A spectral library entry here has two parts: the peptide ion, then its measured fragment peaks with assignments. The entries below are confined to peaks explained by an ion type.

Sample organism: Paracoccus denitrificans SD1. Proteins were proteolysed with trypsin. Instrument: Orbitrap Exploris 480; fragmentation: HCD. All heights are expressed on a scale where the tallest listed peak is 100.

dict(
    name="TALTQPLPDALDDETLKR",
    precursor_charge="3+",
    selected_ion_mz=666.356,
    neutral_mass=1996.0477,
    peakList=[
    (145.10,25,"a2"),
    (157.13,4,"AL-CO internal"),
    (173.09,43,"b2"),
    (175.12,11,"y1"),
    (183.15,22,"PL-CO internal"),
    (185.09,3,"PD-CO internal"),
    (185.13,4,"AL internal"),
    (197.13,8,"LT-H2O internal"),
    (211.14,14,"PL internal"),
    (212.10,5,"TQ-H2O internal"),
    (213.09,10,"PD internal"),
    (215.14,10,"LT internal"),
    (230.11,19,"TQ internal"),
    (268.17,3,"b3-H2O"),
    (284.12,10,"PDA internal"),
    (286.18,17,"b3"),
    (325.19,7,"LTQ-H2O internal"),
    (339.20,3,"QPL internal"),
    (343.20,5,"LTQ internal"),
    (369.21,11,"b4-H2O"),
    (387.22,8,"b4"),
    (397.21,3,"LPDA internal"),
    (497.27,6,"b5-H2O"),
    (512.24,4,"PDALD internal"),
    (515.28,3,"b5"),
    (517.34,4,"y4"),
    (530.78,7,"y9 2+"),
    (588.30,5,"y10 2+"),
    (627.82,5,"y11-H2O 2+"),
    (636.82,100,"y11 2+"),
    (646.39,6,"y5"),
    (693.37,10,"y12 2+"),
    (741.89,38,"y13 2+"),
    (761.42,11,"y6"),
    (796.92,15,"y14-H2O 2+"),
    (797.41,21,"y14-NH3 2+"),
    (856.45,4,"y15 2+"),
    (876.44,21,"y7"),
    (989.52,12,"y8"),
    (1060.57,13,"y9"),
    (1175.59,7,"y10"),
    (1272.64,57,"y11"),
    (1385.72,3,"y12"),
    (1482.77,11,"y13")
]
)
How sure: 99%

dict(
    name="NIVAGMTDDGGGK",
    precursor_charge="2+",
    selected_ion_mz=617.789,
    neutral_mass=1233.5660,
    peakList=[
    (86.10,21,"imm. L/I"),
    (129.10,12,"y1-H2O"),
    (130.09,3,"y1-NH3"),
    (143.12,3,"VA-CO internal"),
    (147.11,10,"y1"),
    (171.11,2,"VA internal"),
    (200.14,100,"a2"),
    (204.13,2,"y2"),
    (228.13,54,"b2"),
    (310.18,3,"b3-NH3"),
    (318.18,19,"y4"),
    (327.20,18,"b3"),
    (415.19,2,"y5-H2O"),
    (548.23,7,"y6"),
    (608.79,3,"precursor-H2O 2+"),
    (649.28,11,"y7"),
    (837.34,28,"y9"),
    (908.38,35,"y10"),
    (1007.45,27,"y11")
]
)
How sure: 99%

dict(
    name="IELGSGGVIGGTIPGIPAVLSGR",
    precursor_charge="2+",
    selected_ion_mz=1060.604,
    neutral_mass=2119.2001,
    peakList=[
    (169.10,3,"PA internal"),
    (175.12,10,"y1"),
    (215.14,2,"a2"),
    (243.13,11,"b2"),
    (319.17,8,"y3"),
    (432.26,11,"y4"),
    (531.32,2,"y5"),
    (557.29,2,"b6"),
    (614.31,4,"b7"),
    (682.39,3,"y7-NH3"),
    (685.39,10,"a8"),
    (695.37,9,"b8-H2O"),
    (699.41,59,"y7"),
    (713.38,19,"b8"),
    (826.46,4,"b9"),
    (966.57,100,"y10"),
    (1023.54,4,"b12-H2O"),
    (1079.66,11,"y11"),
    (1136.64,3,"b13-H2O"),
    (1180.70,4,"y12"),
    (1237.73,15,"y13"),
    (1277.73,3,"y14-NH3"),
    (1294.75,64,"y14"),
    (1407.84,41,"y15"),
    (1506.91,3,"y16"),
    (1620.93,8,"y18")
]
)
How sure: 99%

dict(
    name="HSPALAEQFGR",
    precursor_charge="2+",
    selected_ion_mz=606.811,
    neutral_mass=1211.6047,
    peakList=[
    (86.10,23,"imm. L/I"),
    (102.06,4,"imm. E"),
    (110.07,69,"imm. H"),
    (120.08,13,"imm. F"),
    (175.12,11,"y1"),
    (197.10,16,"a2"),
    (225.10,96,"b2"),
    (597.80,39,"precursor-H2O 2+"),
    (636.31,5,"y5"),
    (707.35,5,"y6"),
    (820.42,6,"y7"),
    (891.47,4,"y8"),
    (988.52,100,"y9"),
    (1075.54,13,"y10")
]
)
How sure: 99%

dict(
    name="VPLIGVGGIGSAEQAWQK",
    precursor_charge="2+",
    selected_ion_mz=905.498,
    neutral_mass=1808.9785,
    peakList=[
    (129.10,12,"y1-H2O"),
    (147.11,10,"y1"),
    (159.09,19,"imm. W"),
    (169.13,22,"a2"),
    (183.15,20,"PL-CO internal"),
    (197.13,56,"b2"),
    (211.14,40,"PL internal"),
    (257.16,9,"y2-H2O"),
    (258.15,13,"y2-NH3"),
    (275.17,17,"y2"),
    (310.21,81,"b3"),
    (315.15,6,"WQ internal"),
    (324.23,41,"PLI internal"),
    (381.25,25,"PLIG internal"),
    (395.30,32,"a4"),
    (423.30,32,"b4"),
    (452.32,16,"a5"),
    (461.25,28,"y3"),
    (480.32,48,"b5"),
    (532.29,18,"y4"),
    (537.34,7,"PLIGVG internal"),
    (551.39,21,"a6"),
    (579.39,28,"b6"),
    (636.40,8,"b7"),
    (660.35,14,"y5"),
    (693.43,10,"b8"),
    (750.90,11,"y15 2+"),
    (789.39,11,"y6"),
    (806.51,13,"b9"),
    (855.96,28,"y17 2+"),
    (856.46,33,"y17 2+ iso1"),
    (860.42,9,"y7"),
    (947.46,13,"y8"),
    (1004.48,62,"y9"),
    (1117.57,12,"y10"),
    (1150.66,7,"b13"),
    (1174.59,29,"y11"),
    (1231.61,100,"y12"),
    (1330.68,27,"y13"),
    (1349.74,8,"b15"),
    (1387.70,96,"y14"),
    (1500.78,25,"y15"),
    (1613.87,14,"y16")
]
)
How sure: 99%